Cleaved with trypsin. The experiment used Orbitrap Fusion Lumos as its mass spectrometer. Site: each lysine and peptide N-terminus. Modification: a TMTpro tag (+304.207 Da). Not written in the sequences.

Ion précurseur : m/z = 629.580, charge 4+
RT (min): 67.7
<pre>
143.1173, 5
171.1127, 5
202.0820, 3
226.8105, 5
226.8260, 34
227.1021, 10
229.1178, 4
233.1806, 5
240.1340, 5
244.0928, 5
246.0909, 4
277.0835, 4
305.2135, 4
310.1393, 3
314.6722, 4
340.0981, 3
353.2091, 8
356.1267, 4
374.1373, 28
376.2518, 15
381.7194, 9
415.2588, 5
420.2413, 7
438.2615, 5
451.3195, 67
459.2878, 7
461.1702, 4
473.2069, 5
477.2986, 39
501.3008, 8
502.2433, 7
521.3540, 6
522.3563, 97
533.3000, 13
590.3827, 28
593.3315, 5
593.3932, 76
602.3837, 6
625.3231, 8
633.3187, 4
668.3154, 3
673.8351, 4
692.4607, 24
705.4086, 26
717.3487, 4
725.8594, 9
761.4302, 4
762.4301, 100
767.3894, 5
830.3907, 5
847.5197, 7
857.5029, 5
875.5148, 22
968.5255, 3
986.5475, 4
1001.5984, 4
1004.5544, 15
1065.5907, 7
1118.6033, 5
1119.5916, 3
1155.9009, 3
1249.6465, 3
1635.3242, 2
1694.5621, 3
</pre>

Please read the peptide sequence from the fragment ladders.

The precursor appears at m/z 629.580 with charge 4+; its neutral mass is 2514.291 Da.

y series, C-terminal residue first, counted from water plus a proton (19.018):
y1 451.3195: +432.3017 = K(+304.21)
y2 522.3563: +71.0368 = A
y3 593.3932: +71.0369 = A
y4 692.4607: +99.0675 = V
y ion 1065.5907: +373.1300 = residues left unassigned
Subtract the last y ion from the whole peptide (MH+): 1449.71 = residues left unassigned

b series | from N-terminus | start H+ (1.007):
b1 376.2518: +375.2445 = A with the terminal +304.21
b2 477.2986: +101.0468 = T
b3 590.3827: +113.0841 = L/I
b4 705.4086: +115.0259 = D
b5 762.4301: +57.0215 = G
b6 875.5148: +113.0847 = L/I
b7 1004.5544: +129.0396 = E
b8 1118.6033: +114.0489 = N
b9 1249.6465: +131.0432 = M

The complement of y 1065.5907 lies 201.07 from b 1249.6465: perhaps N + S (order unknown)

From these steps alone: ATLDGLENM<201.07><373.1300>VAAK. Mass does not tell L from I, so L stands for either.

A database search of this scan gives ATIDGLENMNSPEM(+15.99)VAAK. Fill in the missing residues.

The gap of 201.07 is NS, calculated 201.075.
The gap of 373.1300 is PEM(+15.99), calculated 373.131.
Its calculated mass is 2514.296 Da, and the precursor gives 2514.291.

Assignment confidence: very strong
Peaks accounted for:
762.4301  b5+
522.3563  y2+
593.3932  y3+
451.3195  y1+
477.2986  b2+
374.1373  internal PEM(+15.99)
590.3827  b3+
705.4086  b4+
692.4607  y4+
875.5148  b6+
376.2518  b1+
1004.5544  b7+
533.3000  y7++
227.1021  internal PE
501.3008  y7-CH4SO++
625.3231  parent-NH3++++
847.5197  a6+
459.2878  b2-H2O+
1065.5907  y7+
857.5029  b6-H2O+
1118.6033  b8+
171.1127  internal GL
473.2069  internal PEM(+15.99)V
244.0928  internal EN
143.1173  internal GL-CO
229.1178  internal ID
305.2135  intact tag
461.1702  internal SPEM(+15.99)
986.5475  b7-H2O+
1001.5984  y7-CH4SO+
356.1267  internal PEM(+15.99)-H2O
277.0835  internal EM(+15.99)
246.0909  internal NM
202.0820  internal NS
1249.6465  b9+